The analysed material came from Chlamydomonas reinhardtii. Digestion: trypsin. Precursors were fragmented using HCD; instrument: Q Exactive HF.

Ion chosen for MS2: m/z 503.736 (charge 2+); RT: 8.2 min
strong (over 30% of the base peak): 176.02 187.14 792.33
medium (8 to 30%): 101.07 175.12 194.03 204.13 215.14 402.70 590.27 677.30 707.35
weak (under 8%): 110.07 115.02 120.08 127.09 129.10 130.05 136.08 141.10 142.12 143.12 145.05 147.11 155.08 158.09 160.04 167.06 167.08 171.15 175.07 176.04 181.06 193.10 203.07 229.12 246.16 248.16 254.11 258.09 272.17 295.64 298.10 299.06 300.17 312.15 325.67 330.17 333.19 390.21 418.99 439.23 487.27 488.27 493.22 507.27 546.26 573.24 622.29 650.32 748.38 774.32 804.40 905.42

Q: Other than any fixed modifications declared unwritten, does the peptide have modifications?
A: The answer is yes: carbamidomethylation on C6.

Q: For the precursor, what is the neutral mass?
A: Multiplying (m/z − 1.00728) by 2 gives a neutral mass of 1005.457 Da.

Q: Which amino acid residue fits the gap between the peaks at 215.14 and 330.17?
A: It works out to 115.03, which fits aspartate (D) (residue mass 115.03).

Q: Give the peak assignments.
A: 175.12 -> y1 | 246.16 -> y2 | 333.19 -> y3 | 493.22 -> y4 | 590.27 -> y5 | 295.64 -> y5++ | 677.30 -> y6 | 792.33 -> y7 | 905.42 -> y8 | 215.14 -> b2 | 330.17 -> b3 | 158.09 -> y1-NH3 | 573.24 -> y5-NH3 | 774.32 -> y7-H2O | 312.15 -> b3-H2O | 187.14 -> a2 | 175.07 -> internal DS-CO | 203.07 -> internal DS | 229.12 -> internal LD | 258.09 -> internal PC[Carbamidomethyl]

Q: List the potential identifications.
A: TLDSPC[Carbamidomethyl]SAR (high)

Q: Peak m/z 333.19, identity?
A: m/z 333.19 is due to y3, that is, the last 3 residues (SAR), charge 1+.

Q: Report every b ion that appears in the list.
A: b2 and b3.